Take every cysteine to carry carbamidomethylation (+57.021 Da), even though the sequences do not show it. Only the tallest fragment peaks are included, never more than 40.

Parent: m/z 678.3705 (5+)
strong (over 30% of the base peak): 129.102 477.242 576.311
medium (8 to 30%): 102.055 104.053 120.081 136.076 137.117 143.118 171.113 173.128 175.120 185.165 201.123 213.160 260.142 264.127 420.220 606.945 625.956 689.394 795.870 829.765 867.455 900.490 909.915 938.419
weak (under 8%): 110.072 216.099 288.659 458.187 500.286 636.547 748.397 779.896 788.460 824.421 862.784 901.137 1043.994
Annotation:
y(1) +R: 175.12
y(4) +GST: 420.22
y(5) +G: 477.24
y(6) +V: 576.31
y(6)^2+: 288.66
y(7) +L: 689.39
y(8) +V: 788.46
b(8): 900.49
b(9)^2+ +V: 500.29
b(14)^2+: 779.90
b(20)^3+: 748.40
b(22)^3+ +DE: 829.77
b(23)^3+ +I: 867.46
b(4)-17^2+: 216.10
int VL-28: 185.17
int VL: 213.16
int MK: 260.14
Imm-E: 102.06
Imm-M: 104.05
First choice: STMKPVQKVLEDSDLKKSDIDEIVLVGGSTR (0.90)
PTMs: none | Chemical formula: C145H251N39O51S | Monoisotopic mass: 3386.7967 Da | Mass error: +5.7 ppm | Matched intensity: 57% | Protein: Endoplasmic reticulum chaperone BiP (HSPA5, P11021) | Residues: 337-367 | Protein's organism: Homo sapiens

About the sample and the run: Material from Homo sapiens was analysed. Experimental condition: strain: MCF-7; material: cell lysate; method: SILAC, Q Exactive; silac pair: MCF-7 vs MCF-7 control. The proteins had been digested by trypsin. Peptide fragmentation: HCD.